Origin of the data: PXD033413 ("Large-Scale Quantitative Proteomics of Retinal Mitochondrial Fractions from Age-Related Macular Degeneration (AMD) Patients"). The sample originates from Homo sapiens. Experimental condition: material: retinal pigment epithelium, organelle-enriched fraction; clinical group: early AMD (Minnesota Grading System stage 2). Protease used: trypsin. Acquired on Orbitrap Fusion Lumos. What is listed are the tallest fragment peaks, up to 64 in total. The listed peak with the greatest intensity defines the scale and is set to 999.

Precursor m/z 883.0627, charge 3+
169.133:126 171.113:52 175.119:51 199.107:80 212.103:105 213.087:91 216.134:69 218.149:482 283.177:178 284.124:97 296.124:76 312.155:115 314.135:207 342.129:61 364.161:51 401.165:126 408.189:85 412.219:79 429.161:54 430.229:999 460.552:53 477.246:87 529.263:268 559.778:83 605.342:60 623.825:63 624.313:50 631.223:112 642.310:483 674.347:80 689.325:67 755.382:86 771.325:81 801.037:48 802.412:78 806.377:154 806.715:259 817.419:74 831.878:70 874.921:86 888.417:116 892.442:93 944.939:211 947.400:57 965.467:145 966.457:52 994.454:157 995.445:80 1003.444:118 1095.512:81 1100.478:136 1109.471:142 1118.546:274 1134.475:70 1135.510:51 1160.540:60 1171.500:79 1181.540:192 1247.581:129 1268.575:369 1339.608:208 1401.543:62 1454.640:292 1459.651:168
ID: DDPTDSKPEDWDKPEHIPDPDAK
Assignment confidence: firm, 99%
Modified residues: none | Chemical formula: C114H167N29O44 | Matched intensity: 59% | From protein: Calreticulin (CALR, P27797) | Residues: 226-248
Peak annotations: 171.113 = internal-PT-CO, 199.107 = internal-PT, 213.087 = internal-DP, 216.134 = internal-SK, 218.149 = y2, 284.124 = internal-PDA, 296.124 = internal-DPT-H2O, 314.135 = internal-DPT, 342.129 = internal-PED, 364.161 = internal-PEH, 401.165 = a4, 412.219 = y4-H2O, 429.161 = b4, 430.229 = y4, 477.246 = internal-PEHI, 529.263 = internal-PTDSK, 559.778 = y10++, 623.825 = y11++, 631.223 = b6, 642.310 = y6, 689.325 = internal-PEHIPD, 806.377 = y21+++, 806.715 = y21+++ 13C, 892.442 = y8, 944.939 = y16++, 1003.444 = b17++, 1100.478 = b19-H2O++, 1109.471 = b19++, 1118.546 = y10, 1160.540 = y20++, 1401.543 = b12